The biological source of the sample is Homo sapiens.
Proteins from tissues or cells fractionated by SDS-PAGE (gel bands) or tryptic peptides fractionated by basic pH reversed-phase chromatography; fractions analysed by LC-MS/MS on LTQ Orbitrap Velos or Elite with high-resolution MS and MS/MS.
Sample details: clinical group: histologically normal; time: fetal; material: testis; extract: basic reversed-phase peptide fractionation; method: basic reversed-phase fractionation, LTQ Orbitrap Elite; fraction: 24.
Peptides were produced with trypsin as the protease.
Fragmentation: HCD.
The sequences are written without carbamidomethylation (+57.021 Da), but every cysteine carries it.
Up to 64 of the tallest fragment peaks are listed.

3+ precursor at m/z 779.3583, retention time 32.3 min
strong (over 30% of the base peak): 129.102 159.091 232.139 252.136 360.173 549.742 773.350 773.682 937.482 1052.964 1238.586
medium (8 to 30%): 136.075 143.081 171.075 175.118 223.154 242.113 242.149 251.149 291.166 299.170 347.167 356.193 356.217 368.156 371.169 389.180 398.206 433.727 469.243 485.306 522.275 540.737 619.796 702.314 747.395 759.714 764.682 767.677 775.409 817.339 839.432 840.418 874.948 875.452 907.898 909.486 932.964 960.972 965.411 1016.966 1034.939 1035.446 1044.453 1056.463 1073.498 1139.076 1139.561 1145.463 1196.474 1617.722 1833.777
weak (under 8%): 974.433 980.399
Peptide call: HIRDSVSAAWDTYDTDRDGR
Confidence in the match: high, 99%
Lower-ranked matches: none
Monoisotopic mass: 2335.0577 Da; Error: -2.0 ppm; Bond coverage: 12 of 19; Protein: Reticulocalbin-3 (RCN3, Q96D15); Protein positions: 113-132; Taxon: Homo sapiens; Precursor neutral mass: 2335.053 Da; Order not shown by the fragments: H1-I2, S5-S7, W10-D11, T12-D14, T15-D16
Marked peaks: 232.139 = y2, 360.173 = y6 2+, 549.742 = y9 2+, 1052.964 = b18 2+, 773.682 = precursor-NH3 3+, 252.136 = y4 2+, 1238.586 = b11, 159.091 = imm(W), 937.482 = b9, 773.350 = precursor-H2O 3+, 1617.722 = b14, 175.118 = y1, 469.243 = b9 2+, 223.154 = a2, 619.796 = b11 2+, 965.411 = y17 2+, 909.486 = a9, 143.081 = int AA, 398.206 = b7 2+, 251.149 = b2, 1035.446 = y18-NH3 2+ iso1, 522.275 = b4, 136.075 = imm(Y), 433.727 = b8 2+, 1196.474 = y10-NH3, 907.898 = y16 2+, 817.339 = y7-NH3, 702.314 = y6-NH3, 1044.453 = b18-NH3 2+, 347.167 = y3, 540.737 = y9-H2O 2+, 1034.939 = y18-NH3 2+, 980.399 = y8-NH3